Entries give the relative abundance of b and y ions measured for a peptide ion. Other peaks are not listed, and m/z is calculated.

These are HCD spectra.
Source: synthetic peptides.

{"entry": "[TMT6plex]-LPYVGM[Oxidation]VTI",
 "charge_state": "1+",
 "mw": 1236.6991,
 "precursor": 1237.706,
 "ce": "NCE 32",
 "mz": [233.150,343.254,440.307,536.275,603.370,702.439,759.460,895.459,906.496,1005.564,1106.612],
 "intensity": [2,100,9,2,48,51,24,19,14,8,4],
 "ann": ["y2","b1","b2","y5","b3","b4","b5","y8","b6","b7","b8"]}

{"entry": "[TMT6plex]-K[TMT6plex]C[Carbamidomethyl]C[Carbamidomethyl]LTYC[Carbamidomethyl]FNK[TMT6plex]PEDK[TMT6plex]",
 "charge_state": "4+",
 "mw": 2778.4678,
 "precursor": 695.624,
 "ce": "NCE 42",
 "mz": [294.218,359.203,374.233,376.276,454.248,491.303,510.790,537.832,561.314,587.428,594.853,620.345,642.846,668.387,678.346,688.366,717.398,722.861,747.459,748.403,796.395,802.074,829.934,853.417,907.489,1017.015,1020.573,1074.656,1121.621,1284.684,1444.715],
 "intensity": [9,5,11,100,40,30,23,8,39,12,5,15,14,5,2,3,95,12,3,4,2,1,3,6,4,1,5,1,7,3,2],
 "ann": ["b1²⁺","y4²⁺","b2²⁺","y1","b3²⁺","y2","b4²⁺","y5²⁺","b5²⁺","b1","y6²⁺","y3","b6²⁺","y7²⁺","y12³⁺","b10³⁺","y4","b7²⁺","b2","y8²⁺","b8²⁺","b13³⁺","y9²⁺","b9²⁺","b3","y12²⁺","b4","y5","b5","b6","b7"]}

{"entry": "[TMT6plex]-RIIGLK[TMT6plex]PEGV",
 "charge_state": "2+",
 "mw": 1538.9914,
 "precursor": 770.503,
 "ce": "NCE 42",
 "mz": [118.086,386.271,401.203,499.355,570.405,612.439,669.461,683.453,711.964,758.461,782.545,928.567,1041.651,1154.735],
 "intensity": [5,100,33,16,58,12,50,42,15,22,50,19,11,11],
 "ann": ["y1","b1","y4","b2","b6²⁺","b3","b4","b8²⁺","b9²⁺","y5","b5","y7","y8","y9"]}

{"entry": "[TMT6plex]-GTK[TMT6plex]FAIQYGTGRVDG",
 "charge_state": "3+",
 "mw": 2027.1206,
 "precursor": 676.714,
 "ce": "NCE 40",
 "mz": [191.066,287.192,290.135,373.252,388.239,446.236,446.786,482.305,503.257,538.847,602.876,604.305,661.326,684.408,712.919,763.443,791.953,820.952,824.390,892.566,919.538,952.448,963.603,1065.532,1136.569,1283.638],
 "intensity": [11,13,3,22,10,3,50,100,10,50,62,6,30,9,12,4,7,4,28,8,7,22,8,10,8,9],
 "ann": ["y2","b1","y3","b3²⁺","b2","y4","b4²⁺","b5²⁺","y5","b6²⁺","b7²⁺","y6","y7","b8²⁺","b9²⁺","b10²⁺","b11²⁺","y13²⁺","y8","b4","b13²⁺","y9","b5","y10","y11","y12"]}

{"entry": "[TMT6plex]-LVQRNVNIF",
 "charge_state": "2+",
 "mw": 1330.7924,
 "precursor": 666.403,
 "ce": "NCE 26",
 "mz": [343.254,527.322,570.381,583.864,989.553],
 "intensity": [25,62,38,100,25],
 "ann": ["b1","b7²⁺","b3","b8²⁺","y8"]}

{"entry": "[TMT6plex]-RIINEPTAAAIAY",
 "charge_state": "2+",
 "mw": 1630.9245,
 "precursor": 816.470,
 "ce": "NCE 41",
 "mz": [182.081,253.118,476.793,499.355,527.316,562.835,598.353,612.439,633.872,726.482,855.525,1053.625,1124.662,1195.700,1266.737],
 "intensity": [31,12,17,7,63,100,85,4,21,4,13,6,5,6,6],
 "ann": ["y1","y2","b6²⁺","b2","b7²⁺","b8²⁺","b9²⁺","b3","b10²⁺","b4","b5","b7","b8","b9","b10"]}

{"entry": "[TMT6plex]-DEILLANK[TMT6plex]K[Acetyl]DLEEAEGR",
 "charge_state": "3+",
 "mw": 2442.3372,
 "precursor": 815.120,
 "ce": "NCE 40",
 "mz": [175.119,232.140,345.197,361.183,432.220,474.240,561.263,587.324,678.419,690.305,700.408,803.389,813.492,820.985,884.529,918.416,929.018,942.048,998.572,1088.522],
 "intensity": [33,67,53,7,37,100,25,69,10,9,80,56,31,26,17,10,5,8,6,8],
 "ann": ["y1","y2","b1","y3","y4","b2","y5","b3","b8²⁺","y6","b4","y7","b5","b10²⁺","b6","y8","y14²⁺","b12²⁺","b7","y9"]}

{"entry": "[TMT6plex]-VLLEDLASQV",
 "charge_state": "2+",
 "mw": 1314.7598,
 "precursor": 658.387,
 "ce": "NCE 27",
 "mz": [246.145,329.239,333.177,404.214,442.323,517.298,555.407,684.449,799.476,912.560,983.597,1070.630,1198.688],
 "intensity": [31,3,31,6,6,1,13,13,100,55,81,35,1],
 "ann": ["y2","b1","y3","y4","b2","y5","b3","b4","b5","b6","b7","b8","b9"]}

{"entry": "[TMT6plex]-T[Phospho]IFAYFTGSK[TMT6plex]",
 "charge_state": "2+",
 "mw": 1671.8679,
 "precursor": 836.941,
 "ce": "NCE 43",
 "mz": [376.276,411.184,463.308,466.258,520.329,524.268,621.377,671.337,742.374,768.445,931.509,1002.546,1149.614,1262.698],
 "intensity": [85,59,47,4,100,5,90,9,4,59,33,21,13,4],
 "ann": ["y1","b1","y2","y6²⁺","y3","b2","y4","b3","b4","y5","y6","y7","y8","y9"]}

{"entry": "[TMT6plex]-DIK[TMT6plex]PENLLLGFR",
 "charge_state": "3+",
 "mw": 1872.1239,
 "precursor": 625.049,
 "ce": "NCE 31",
 "mz": [175.119,322.187,345.197,379.209,408.273,456.800,458.281,492.293,521.321,529.803,578.342,605.377,634.884,691.426,708.432,718.461,747.968,764.974,776.479,832.504,850.013,1058.599],
 "intensity": [50,4,38,10,84,4,12,12,52,4,40,16,70,100,22,8,56,76,72,28,36,58],
 "ann": ["y1","y2","b1","y3","b3²⁺","b4²⁺","b2","y4","b5²⁺","y9²⁺","b6²⁺","y5","b7²⁺","b8²⁺","y10²⁺","y6","b9²⁺","y11²⁺","b10²⁺","y7","b11²⁺","y9"]}

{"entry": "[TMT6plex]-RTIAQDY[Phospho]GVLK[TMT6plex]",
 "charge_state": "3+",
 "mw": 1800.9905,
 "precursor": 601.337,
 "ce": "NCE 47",
 "mz": [193.639,244.163,300.705,336.224,376.276,400.253,457.766,487.319,489.360,579.281,588.428,600.403,607.792,645.450,671.440,799.499,888.479,914.526,1214.577],
 "intensity": [12,20,8,8,100,19,88,7,77,10,11,8,12,24,12,6,4,19,4],
 "ann": ["b1²⁺","b2²⁺","b3²⁺","b4²⁺","y1","b5²⁺","b6²⁺","b2","y2","b7²⁺","y3","b3","b8²⁺","y4","b4","b5","y5","b6","b8"]}